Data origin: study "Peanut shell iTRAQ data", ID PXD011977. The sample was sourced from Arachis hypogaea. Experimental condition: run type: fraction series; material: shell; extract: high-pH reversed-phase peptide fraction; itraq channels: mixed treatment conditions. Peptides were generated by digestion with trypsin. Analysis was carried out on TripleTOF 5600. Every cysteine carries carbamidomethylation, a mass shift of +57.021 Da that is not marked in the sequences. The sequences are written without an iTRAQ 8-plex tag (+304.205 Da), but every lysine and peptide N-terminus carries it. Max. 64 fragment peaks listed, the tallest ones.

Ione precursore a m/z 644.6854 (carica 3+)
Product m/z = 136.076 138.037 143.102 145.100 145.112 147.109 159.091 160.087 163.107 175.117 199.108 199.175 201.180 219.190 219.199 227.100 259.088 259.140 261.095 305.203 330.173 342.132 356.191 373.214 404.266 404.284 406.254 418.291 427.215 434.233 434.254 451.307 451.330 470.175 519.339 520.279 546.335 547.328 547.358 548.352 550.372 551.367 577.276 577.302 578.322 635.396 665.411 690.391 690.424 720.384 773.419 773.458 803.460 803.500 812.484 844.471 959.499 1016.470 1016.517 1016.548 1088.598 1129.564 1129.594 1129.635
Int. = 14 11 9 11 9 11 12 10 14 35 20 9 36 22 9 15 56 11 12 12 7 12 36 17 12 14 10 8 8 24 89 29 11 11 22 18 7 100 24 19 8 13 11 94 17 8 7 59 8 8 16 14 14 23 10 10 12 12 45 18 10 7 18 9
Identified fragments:
* 175.117 = y1
* 259.140 = y2-17
* 356.191 = y3-17
* 373.214 = y3
* 406.254 = a1
* 434.254 = b1
* 519.339 = a2
* 520.279 = y4
* 547.328 = b2
* 577.302 = y5
* 690.391 = y6
* 773.419 = b4
* 803.460 = y7
* 844.471 = b5
* 959.499 = b6
* 1016.517 = b7
* 1088.598 = y10
* 1129.594 = b8
Proposed peptides: {"ELPEADGLLLGFPTR": "99%"}
Calculated mass: 1931.0671 Da; Intensity explained: 49%; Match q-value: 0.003; Protein's organism: Arachis hypogaea; Observed mass: 1931.034 Da; Peptide ends: one end was not made by the enzyme; Residues whose order the peaks leave open: P3-E4, P13-T14